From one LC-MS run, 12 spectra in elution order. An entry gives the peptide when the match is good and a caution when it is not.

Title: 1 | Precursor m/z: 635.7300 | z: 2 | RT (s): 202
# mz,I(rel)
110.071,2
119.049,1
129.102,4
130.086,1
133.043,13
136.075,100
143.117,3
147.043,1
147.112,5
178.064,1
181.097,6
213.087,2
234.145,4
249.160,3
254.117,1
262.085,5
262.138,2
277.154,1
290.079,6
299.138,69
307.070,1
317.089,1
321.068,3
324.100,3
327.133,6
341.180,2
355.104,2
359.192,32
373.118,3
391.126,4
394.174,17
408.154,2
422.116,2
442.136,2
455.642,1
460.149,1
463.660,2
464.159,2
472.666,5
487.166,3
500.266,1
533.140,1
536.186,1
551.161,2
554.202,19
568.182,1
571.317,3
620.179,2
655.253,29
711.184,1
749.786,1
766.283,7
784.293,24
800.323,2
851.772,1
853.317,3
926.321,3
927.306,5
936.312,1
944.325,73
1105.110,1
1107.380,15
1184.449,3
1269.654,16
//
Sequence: YYC(cam)ETC(cam)C(cam)SK - 99%
Explained intensity: 80%
Bonds covered: 8 of 8
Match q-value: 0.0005
Measured neutral mass: 1269.445 Da
Order taken from the database: none
Annotation:
m/z 129.102: y1-H2O
m/z 130.086: y1-NH3
m/z 133.043: immonium C(cam)
m/z 136.075: immonium Y
m/z 147.112: y1
m/z 234.145: y2
m/z 262.085: internal TC(cam)
m/z 290.079: internal C(cam)E
m/z 299.138: a2
m/z 321.068: internal C(cam)C(cam)
m/z 324.100: internal YC(cam)
m/z 327.133: b2
m/z 373.118: internal C(cam)ET-H2O
m/z 391.126: internal C(cam)ET
m/z 394.174: y3
m/z 422.116: internal TC(cam)C(cam)
m/z 463.660: y7-H2O++
m/z 464.159: y7-NH3++
m/z 472.666: y7++
m/z 487.166: b3
m/z 551.161: internal C(cam)ETC(cam)
m/z 554.202: y4
m/z 655.253: y5
m/z 766.283: y6-H2O
m/z 784.293: y6
m/z 926.321: y7-H2O
m/z 927.306: y7-NH3
m/z 944.325: y7
m/z 1107.380: y8

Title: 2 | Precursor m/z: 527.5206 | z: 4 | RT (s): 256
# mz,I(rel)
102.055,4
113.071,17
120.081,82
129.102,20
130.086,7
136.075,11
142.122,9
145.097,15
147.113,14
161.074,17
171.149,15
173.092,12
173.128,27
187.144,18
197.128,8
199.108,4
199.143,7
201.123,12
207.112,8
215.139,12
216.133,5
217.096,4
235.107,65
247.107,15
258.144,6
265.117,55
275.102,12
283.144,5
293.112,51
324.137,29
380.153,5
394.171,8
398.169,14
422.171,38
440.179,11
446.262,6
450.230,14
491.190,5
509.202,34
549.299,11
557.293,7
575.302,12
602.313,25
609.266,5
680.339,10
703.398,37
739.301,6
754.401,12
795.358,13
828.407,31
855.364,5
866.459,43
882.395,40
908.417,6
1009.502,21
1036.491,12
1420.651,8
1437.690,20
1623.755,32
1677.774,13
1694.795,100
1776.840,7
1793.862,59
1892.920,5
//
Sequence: ITVVAGEHNTEKPEPTEQK - 90%
Explained intensity: 31%
Bonds covered: 8 of 18
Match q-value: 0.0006
Measured neutral mass: 2106.053 Da
Order taken from the database: I1-T2, G6-E7, H8-K12, P13-E14, P15-Q18
Annotation:
m/z 102.055: immonium E
m/z 129.102: y1-H2O
m/z 130.086: y1-NH3
m/z 147.113: y1
m/z 187.144: a2
m/z 197.128: b2-H2O
m/z 215.139: b2
m/z 258.144: y2-NH3
m/z 602.313: y5
m/z 828.407: y7
m/z 1437.690: y12
m/z 1623.755: y14
m/z 1677.774: y15-NH3
m/z 1694.795: y15
m/z 1776.840: y16-NH3
m/z 1793.862: y16
m/z 1892.920: y17

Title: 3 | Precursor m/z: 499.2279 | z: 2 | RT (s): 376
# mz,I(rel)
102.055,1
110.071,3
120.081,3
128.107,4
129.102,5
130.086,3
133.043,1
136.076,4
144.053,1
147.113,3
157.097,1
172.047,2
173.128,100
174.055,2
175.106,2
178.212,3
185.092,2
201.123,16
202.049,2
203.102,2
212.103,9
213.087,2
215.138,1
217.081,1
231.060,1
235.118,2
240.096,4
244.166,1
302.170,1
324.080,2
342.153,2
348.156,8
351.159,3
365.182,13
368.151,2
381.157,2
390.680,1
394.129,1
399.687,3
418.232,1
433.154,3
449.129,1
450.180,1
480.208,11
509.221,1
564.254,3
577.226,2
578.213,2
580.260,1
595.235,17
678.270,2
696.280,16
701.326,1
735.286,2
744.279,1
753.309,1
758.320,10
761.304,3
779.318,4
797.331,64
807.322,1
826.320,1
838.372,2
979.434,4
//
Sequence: SLM(ox)AMDWK - 40% or SLMAM(ox)DWK - 25%
Localization is not certain.
Measured neutral mass: 996.441 Da
Annotation (best match):
m/z 129.102: y1-H2O
m/z 130.086: y1-NH3
m/z 147.113: y1
m/z 173.128: a2
m/z 201.123: b2
m/z 348.156: b3
m/z 433.154: internal MDW
m/z 779.318: y6-H2O
m/z 797.331: y6

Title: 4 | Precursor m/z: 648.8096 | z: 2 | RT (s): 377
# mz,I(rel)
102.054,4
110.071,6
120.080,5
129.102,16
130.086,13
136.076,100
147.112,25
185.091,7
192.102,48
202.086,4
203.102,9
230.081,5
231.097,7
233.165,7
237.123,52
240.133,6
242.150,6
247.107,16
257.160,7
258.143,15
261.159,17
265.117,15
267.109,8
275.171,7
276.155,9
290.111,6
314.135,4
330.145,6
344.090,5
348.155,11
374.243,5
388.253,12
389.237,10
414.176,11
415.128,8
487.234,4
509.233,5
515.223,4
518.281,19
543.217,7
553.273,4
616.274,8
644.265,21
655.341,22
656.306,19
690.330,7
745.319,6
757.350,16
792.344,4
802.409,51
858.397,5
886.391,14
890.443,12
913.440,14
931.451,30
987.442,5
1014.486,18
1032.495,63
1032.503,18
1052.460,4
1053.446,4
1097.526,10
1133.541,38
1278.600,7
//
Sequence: YTTEFHELEK - 99%
Explained intensity: 61%
Bonds covered: 9 of 9
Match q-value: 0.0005
Measured neutral mass: 1295.605 Da
Order taken from the database: none
Annotation:
m/z 102.054: immonium E
m/z 110.071: immonium H
m/z 120.080: immonium F
m/z 129.102: y1-H2O
m/z 130.086: y1-NH3
m/z 136.076: immonium Y
m/z 147.112: y1
m/z 185.091: internal TT-H2O
m/z 203.102: internal TT
m/z 231.097: internal TE
m/z 237.123: a2
m/z 247.107: b2-H2O
m/z 258.143: y2-H2O
m/z 265.117: b2
m/z 267.109: internal HE
m/z 276.155: y2
m/z 348.155: b3-H2O
m/z 389.237: y3
m/z 414.176: internal EFH
m/z 509.233: internal HELE
m/z 515.223: internal TEFH
m/z 518.281: y4
m/z 543.217: internal EFHE
m/z 655.341: y5
m/z 802.409: y6
m/z 913.440: y7-H2O
m/z 931.451: y7
m/z 1014.486: y8-H2O
m/z 1032.503: y8
m/z 1133.541: y9

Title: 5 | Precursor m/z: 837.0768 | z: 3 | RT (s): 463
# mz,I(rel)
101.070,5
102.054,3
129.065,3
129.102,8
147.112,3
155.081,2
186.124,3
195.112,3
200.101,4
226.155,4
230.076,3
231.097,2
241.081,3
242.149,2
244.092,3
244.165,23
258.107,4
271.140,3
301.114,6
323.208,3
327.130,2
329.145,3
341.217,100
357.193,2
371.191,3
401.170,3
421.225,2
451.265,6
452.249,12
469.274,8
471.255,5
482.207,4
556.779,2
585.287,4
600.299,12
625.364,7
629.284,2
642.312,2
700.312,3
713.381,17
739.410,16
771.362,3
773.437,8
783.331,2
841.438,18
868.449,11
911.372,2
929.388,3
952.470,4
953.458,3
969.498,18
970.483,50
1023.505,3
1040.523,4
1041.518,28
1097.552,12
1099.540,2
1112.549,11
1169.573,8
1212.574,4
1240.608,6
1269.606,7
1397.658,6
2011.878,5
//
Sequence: KAAAEELQEAAGAGDGATENGVQPPK - 99%
Explained intensity: 91%
Bonds covered: 20 of 25
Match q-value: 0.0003
Measured neutral mass: 2508.209 Da
Order taken from the database: K1-E5, G21-V22
Annotation:
m/z 101.070: immonium Q
m/z 102.054: immonium E
m/z 129.065: internal AG
m/z 129.102: y1-H2O
m/z 147.112: y1
m/z 195.112: internal PP
m/z 200.101: internal AAG
m/z 226.155: y2-H2O
m/z 230.076: internal GDG
m/z 231.097: internal TE
m/z 242.149: internal LQ
m/z 244.092: internal EN
m/z 244.165: y2
m/z 258.107: internal QE
m/z 271.140: internal NGV
m/z 301.114: internal ENG
m/z 323.208: y3-H2O
m/z 329.145: internal QEA
m/z 341.217: y3
m/z 357.193: b7++
m/z 371.191: internal ELQ
m/z 421.225: b8++
m/z 451.265: y4-H2O
m/z 452.249: y4-NH3
m/z 469.274: y4
m/z 471.255: b5
m/z 556.779: b11++
m/z 585.287: b12++
m/z 600.299: b6
m/z 625.364: y6
m/z 713.381: b7
m/z 739.410: y7
m/z 841.438: b8
m/z 868.449: y8
m/z 952.470: b9-H2O
m/z 953.458: b9-NH3
m/z 969.498: y9
m/z 970.483: b9
m/z 1023.505: b10-H2O
m/z 1040.523: y10
m/z 1041.518: b10
m/z 1097.552: y11
m/z 1112.549: b11
m/z 1169.573: b12
m/z 1212.574: y12
m/z 1240.608: b13
m/z 1269.606: y13
m/z 1397.658: y15

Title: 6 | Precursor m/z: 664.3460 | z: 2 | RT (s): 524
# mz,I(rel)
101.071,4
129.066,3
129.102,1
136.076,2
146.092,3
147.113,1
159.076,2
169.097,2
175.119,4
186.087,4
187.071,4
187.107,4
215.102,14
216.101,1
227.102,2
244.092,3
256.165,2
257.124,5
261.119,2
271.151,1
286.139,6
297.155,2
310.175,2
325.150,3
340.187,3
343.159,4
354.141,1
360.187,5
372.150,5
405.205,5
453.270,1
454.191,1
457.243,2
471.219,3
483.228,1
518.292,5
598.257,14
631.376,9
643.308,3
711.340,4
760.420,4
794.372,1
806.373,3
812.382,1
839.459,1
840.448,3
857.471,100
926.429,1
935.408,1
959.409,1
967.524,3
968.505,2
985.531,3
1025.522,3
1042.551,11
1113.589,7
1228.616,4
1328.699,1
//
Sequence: VDAGQPELLTER - 99%
Explained intensity: 79%
Bonds covered: 10 of 11
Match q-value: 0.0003
Measured neutral mass: 1326.677 Da
Order taken from the database: T10-E11
Annotation:
m/z 101.071: immonium Q
m/z 129.066: internal AG
m/z 159.076: internal DA-CO
m/z 175.119: y1
m/z 186.087: internal GQ
m/z 187.071: internal DA
m/z 187.107: a2
m/z 215.102: b2
m/z 227.102: internal PE
m/z 244.092: internal DAG
m/z 257.124: internal AGQ
m/z 286.139: b3
m/z 325.150: b4-H2O
m/z 340.187: internal PEL
m/z 343.159: b4
m/z 372.150: internal DAGQ
m/z 405.205: y3
m/z 453.270: internal PELL
m/z 454.191: b5-NH3
m/z 471.219: b5
m/z 518.292: y4
m/z 631.376: y5
m/z 760.420: y6
m/z 839.459: y7-H2O
m/z 840.448: y7-NH3
m/z 857.471: y7
m/z 967.524: y8-H2O
m/z 968.505: y8-NH3
m/z 985.531: y8
m/z 1025.522: y9-NH3
m/z 1042.551: y9
m/z 1113.589: y10
m/z 1228.616: y11

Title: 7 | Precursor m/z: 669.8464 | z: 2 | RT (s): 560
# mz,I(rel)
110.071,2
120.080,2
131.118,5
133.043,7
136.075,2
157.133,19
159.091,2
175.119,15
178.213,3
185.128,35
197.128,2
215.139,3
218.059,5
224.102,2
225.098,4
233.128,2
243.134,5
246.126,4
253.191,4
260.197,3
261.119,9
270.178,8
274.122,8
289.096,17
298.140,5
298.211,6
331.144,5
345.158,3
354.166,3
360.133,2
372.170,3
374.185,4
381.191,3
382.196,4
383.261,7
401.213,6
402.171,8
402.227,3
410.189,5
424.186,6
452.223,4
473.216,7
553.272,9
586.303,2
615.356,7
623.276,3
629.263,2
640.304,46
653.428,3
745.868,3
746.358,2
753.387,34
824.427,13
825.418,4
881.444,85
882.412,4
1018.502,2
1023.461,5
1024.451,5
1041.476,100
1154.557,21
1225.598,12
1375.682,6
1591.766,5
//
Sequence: IAIC(cam)GAISTYNR - 99%
Explained intensity: 74%
Bonds covered: 10 of 11
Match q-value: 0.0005
Measured neutral mass: 1337.678 Da
Order taken from the database: Y10-N11
Annotation:
m/z 133.043: immonium C(cam)
m/z 136.075: immonium Y
m/z 157.133: a2
m/z 175.119: y1
m/z 185.128: b2
m/z 218.059: internal C(cam)G
m/z 246.126: internal IC(cam)-CO
m/z 274.122: internal IC(cam)
m/z 289.096: internal C(cam)GA
m/z 298.211: b3
m/z 331.144: internal IC(cam)G
m/z 345.158: internal AIC(cam)
m/z 452.223: y3
m/z 553.272: y4
m/z 586.303: b6
m/z 623.276: y5-NH3
m/z 640.304: y5
m/z 753.387: y6
m/z 824.427: y7
m/z 881.444: y8
m/z 1023.461: y9-H2O
m/z 1024.451: y9-NH3
m/z 1041.476: y9
m/z 1154.557: y10
m/z 1225.598: y11

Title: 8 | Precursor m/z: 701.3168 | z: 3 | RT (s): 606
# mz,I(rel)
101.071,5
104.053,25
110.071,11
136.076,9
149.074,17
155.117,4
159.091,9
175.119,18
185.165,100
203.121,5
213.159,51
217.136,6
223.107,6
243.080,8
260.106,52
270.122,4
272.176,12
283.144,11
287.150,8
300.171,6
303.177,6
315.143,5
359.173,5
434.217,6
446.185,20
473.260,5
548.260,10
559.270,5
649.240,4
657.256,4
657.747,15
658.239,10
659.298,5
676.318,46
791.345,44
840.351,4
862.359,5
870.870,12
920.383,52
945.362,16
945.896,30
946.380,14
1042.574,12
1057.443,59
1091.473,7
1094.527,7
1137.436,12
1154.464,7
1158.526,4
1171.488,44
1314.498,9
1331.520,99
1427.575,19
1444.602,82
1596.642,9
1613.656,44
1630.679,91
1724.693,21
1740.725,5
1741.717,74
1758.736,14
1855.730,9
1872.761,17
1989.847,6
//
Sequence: LVMQWLC(cam)NHEDQNMQR - 99%
Explained intensity: 82%
Bonds covered: 14 of 15
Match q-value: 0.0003
Measured neutral mass: 2100.929 Da
Order taken from the database: L1-V2
Annotation:
m/z 101.071: immonium Q
m/z 104.053: immonium M
m/z 110.071: immonium H
m/z 159.091: immonium W
m/z 175.119: y1
m/z 185.165: a2
m/z 213.159: b2
m/z 260.106: internal MQ
m/z 272.176: internal WL-CO
m/z 287.150: internal QW-CO
m/z 300.171: internal WL
m/z 303.177: y2
m/z 315.143: internal QW
m/z 359.173: internal VMQ
m/z 434.217: y3
m/z 446.185: internal MQW
m/z 548.260: y4
m/z 559.270: internal MQWL
m/z 657.256: y10-H2O++
m/z 657.747: y10-NH3++
m/z 659.298: y5-NH3
m/z 676.318: y5
m/z 791.345: y6
m/z 870.870: y13-H2O++
m/z 920.383: y7
m/z 1057.443: y8
m/z 1154.464: y9-NH3
m/z 1171.488: y9
m/z 1314.498: y10-NH3
m/z 1331.520: y10
m/z 1427.575: y11-NH3
m/z 1444.602: y11
m/z 1613.656: y12-NH3
m/z 1630.679: y12
m/z 1740.725: y13-H2O
m/z 1741.717: y13-NH3
m/z 1758.736: y13
m/z 1872.761: y14-NH3

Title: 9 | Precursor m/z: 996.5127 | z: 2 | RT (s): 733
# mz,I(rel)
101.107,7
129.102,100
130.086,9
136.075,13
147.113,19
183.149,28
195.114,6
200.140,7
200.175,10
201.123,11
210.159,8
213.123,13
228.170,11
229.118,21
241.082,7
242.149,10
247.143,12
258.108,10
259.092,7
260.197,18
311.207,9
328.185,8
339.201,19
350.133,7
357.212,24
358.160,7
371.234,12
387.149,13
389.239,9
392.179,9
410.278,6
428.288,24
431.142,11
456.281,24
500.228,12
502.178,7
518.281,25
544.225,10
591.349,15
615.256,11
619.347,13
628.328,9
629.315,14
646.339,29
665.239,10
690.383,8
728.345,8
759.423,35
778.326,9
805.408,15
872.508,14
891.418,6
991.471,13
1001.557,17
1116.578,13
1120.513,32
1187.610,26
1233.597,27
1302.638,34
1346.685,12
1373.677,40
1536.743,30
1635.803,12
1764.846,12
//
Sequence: KVEVYADADEILQEEIK - 99%
Explained intensity: 84%
Bonds covered: 15 of 16
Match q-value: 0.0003
Measured neutral mass: 1991.011 Da
Order taken from the database: K1-V2
Annotation:
m/z 101.107: a1
m/z 129.102: y1-H2O
m/z 130.086: y1-NH3
m/z 136.075: immonium Y
m/z 147.113: y1
m/z 200.175: a2
m/z 201.123: internal VE-CO
m/z 210.159: b2-H2O
m/z 228.170: b2
m/z 229.118: internal VE
m/z 241.082: internal EE-H2O
m/z 242.149: internal LQ
m/z 258.108: internal QE
m/z 259.092: internal EE
m/z 260.197: y2
m/z 328.185: internal VEV
m/z 339.201: b3-H2O
m/z 350.133: internal YAD
m/z 357.212: b3
m/z 358.160: internal DEI
m/z 387.149: internal QEE
m/z 389.239: y3
m/z 392.179: internal EVY
m/z 428.288: a4
m/z 431.142: internal DADE
m/z 456.281: b4
m/z 518.281: y4
m/z 591.349: a5
m/z 619.347: b5
m/z 628.328: y5-H2O
m/z 629.315: y5-NH3
m/z 646.339: y5
m/z 690.383: b6
m/z 759.423: y6
m/z 805.408: b7
m/z 872.508: y7
m/z 991.471: b9
m/z 1001.557: y8
m/z 1116.578: y9
m/z 1120.513: b10
m/z 1187.610: y10
m/z 1233.597: b11
m/z 1302.638: y11
m/z 1346.685: b12
m/z 1373.677: y12
m/z 1536.743: y13
m/z 1635.803: y14
m/z 1764.846: y15

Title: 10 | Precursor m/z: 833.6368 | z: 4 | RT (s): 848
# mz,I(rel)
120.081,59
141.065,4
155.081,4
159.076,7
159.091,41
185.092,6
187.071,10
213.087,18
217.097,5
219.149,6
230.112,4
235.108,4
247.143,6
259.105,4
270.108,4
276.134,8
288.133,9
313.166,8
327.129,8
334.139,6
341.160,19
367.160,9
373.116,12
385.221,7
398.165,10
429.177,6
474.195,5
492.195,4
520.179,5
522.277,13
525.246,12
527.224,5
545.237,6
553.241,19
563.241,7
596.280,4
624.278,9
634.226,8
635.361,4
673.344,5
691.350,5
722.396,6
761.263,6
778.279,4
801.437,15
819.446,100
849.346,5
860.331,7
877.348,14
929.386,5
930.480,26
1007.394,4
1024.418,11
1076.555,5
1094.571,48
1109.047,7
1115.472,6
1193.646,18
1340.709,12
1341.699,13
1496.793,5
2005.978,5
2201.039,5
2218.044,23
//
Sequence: GEFSAAPDPGWPDC(cam)FNSGVFVFQPSLHTHK - 90%
Explained intensity: 75%
Bonds covered: 14 of 29
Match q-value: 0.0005
Measured neutral mass: 3330.518 Da
Order taken from the database: G1-E2, S4-A6, P7-G10, P12-S17, G18-V19, F22-Q23, T28-K30
Annotation:
m/z 120.081: immonium F
m/z 155.081: internal PG
m/z 159.076: a2
m/z 159.091: immonium W
m/z 185.092: internal PS
m/z 187.071: b2
m/z 213.087: internal PD
m/z 217.097: internal FS-H2O
m/z 219.149: internal VF-CO
m/z 230.112: internal SAA
m/z 235.108: internal FS
m/z 247.143: internal VF
m/z 259.105: internal NSG
m/z 270.108: internal DPG
m/z 276.134: internal FQ
m/z 334.139: b3
m/z 341.160: internal PGW
m/z 367.160: internal PDPG
m/z 373.116: internal PDC(cam)
m/z 385.221: y3
m/z 474.195: b5-H2O
m/z 522.277: y4
m/z 545.237: b6-H2O
m/z 553.241: internal PDPGW
m/z 563.241: b6
m/z 634.226: internal PDC(cam)FN
m/z 635.361: y5
m/z 673.344: internal PSLHTH
m/z 722.396: y6
m/z 801.437: y7-H2O
m/z 819.446: y7
m/z 929.386: b10
m/z 930.480: y8-NH3
m/z 1076.555: y9-H2O
m/z 1094.571: y9
m/z 1109.047: y19++
m/z 1115.472: b11
m/z 1193.646: y10
m/z 1340.709: y11
m/z 1496.793: y13

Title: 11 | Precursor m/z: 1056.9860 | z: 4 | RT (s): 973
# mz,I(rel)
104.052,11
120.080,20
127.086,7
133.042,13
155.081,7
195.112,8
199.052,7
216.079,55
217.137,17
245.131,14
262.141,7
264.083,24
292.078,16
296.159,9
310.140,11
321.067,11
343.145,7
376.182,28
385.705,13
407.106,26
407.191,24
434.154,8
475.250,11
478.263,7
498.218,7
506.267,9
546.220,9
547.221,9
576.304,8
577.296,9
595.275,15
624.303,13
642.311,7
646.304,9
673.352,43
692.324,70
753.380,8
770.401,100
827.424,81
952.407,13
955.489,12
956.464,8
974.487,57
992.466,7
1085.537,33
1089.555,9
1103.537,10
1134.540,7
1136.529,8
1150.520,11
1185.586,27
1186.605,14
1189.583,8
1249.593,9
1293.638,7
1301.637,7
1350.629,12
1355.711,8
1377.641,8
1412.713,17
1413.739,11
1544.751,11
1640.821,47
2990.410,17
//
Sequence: C(cam)MDSSAAFLQGLWQHYHPGLPPPDVADMEFGPPTVNDK - 90%
Explained intensity: 54%
Bonds covered: 12 of 37
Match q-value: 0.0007
Measured neutral mass: 4223.915 Da
Order taken from the database: C1-M2, S4-L20, P21-M28, D37-K38
Annotation:
m/z 104.052: immonium M
m/z 120.080: immonium F
m/z 127.086: internal PG-CO
m/z 133.042: a1
m/z 155.081: internal PG
m/z 195.112: internal PP
m/z 262.141: y2
m/z 264.083: a2
m/z 292.078: b2
m/z 296.159: internal PPT
m/z 310.140: internal PPD
m/z 376.182: y3
m/z 385.705: y7++
m/z 407.106: b3
m/z 407.191: internal PPPD
m/z 475.250: y4
m/z 498.218: internal PDVAD
m/z 576.304: y5
m/z 577.296: internal PPPDVA
m/z 595.275: internal PPDVAD
m/z 673.352: y6
m/z 753.380: y7-NH3
m/z 770.401: y7
m/z 827.424: y8
m/z 974.487: y9
m/z 1085.537: y10-H2O
m/z 1103.537: y10
m/z 1150.520: b20++

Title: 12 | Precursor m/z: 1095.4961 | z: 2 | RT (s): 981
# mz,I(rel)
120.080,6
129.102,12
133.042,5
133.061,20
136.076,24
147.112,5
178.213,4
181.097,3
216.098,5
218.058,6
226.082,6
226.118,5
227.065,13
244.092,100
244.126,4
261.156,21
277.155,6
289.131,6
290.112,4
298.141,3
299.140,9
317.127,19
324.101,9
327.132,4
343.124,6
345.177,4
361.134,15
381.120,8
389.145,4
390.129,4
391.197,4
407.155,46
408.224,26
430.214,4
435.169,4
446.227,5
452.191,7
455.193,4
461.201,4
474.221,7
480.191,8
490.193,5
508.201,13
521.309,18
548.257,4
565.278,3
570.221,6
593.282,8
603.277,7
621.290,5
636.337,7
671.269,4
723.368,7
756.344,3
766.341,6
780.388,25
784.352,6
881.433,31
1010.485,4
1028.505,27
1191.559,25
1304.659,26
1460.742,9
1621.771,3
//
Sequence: DQYYC(cam)GVLYFTGSDIFNK - 99%
Explained intensity: 79%
Bonds covered: 15 of 17
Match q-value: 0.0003
Measured neutral mass: 2188.978 Da
Order taken from the database: D1-Q2, G6-V7
Annotation:
m/z 120.080: immonium F
m/z 129.102: y1-H2O
m/z 133.042: immonium C(cam)
m/z 136.076: immonium Y
m/z 147.112: y1
m/z 216.098: a2
m/z 218.058: internal C(cam)G
m/z 226.082: b2-H2O
m/z 227.065: b2-NH3
m/z 244.092: b2
m/z 244.126: y2-NH3
m/z 261.156: y2
m/z 277.155: internal LY
m/z 299.140: internal YY-CO
m/z 317.127: internal C(cam)GV
m/z 324.101: internal YC(cam)
m/z 327.132: internal YY
m/z 361.134: internal TGSD
m/z 381.120: internal YC(cam)G
m/z 389.145: b3-H2O
m/z 390.129: b3-NH3
m/z 391.197: y3-NH3
m/z 407.155: b3
m/z 408.224: y3
m/z 430.214: internal C(cam)GVL
m/z 455.193: internal QYY
m/z 480.191: internal YC(cam)GV
m/z 521.309: y4
m/z 570.221: b4
m/z 636.337: y5
m/z 723.368: y6
m/z 780.388: y7
m/z 881.433: y8
m/z 1010.485: y9-H2O
m/z 1028.505: y9
m/z 1191.559: y10
m/z 1304.659: y11
m/z 1460.742: y13

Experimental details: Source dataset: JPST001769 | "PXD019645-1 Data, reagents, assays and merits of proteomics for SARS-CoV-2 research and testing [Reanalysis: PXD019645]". The data also served to build spectral libraries for DIA and PRM assays of SARS-CoV-2 proteins. Digestion: trypsin. The experiment used Orbitrap Fusion Lumos as its mass spectrometer.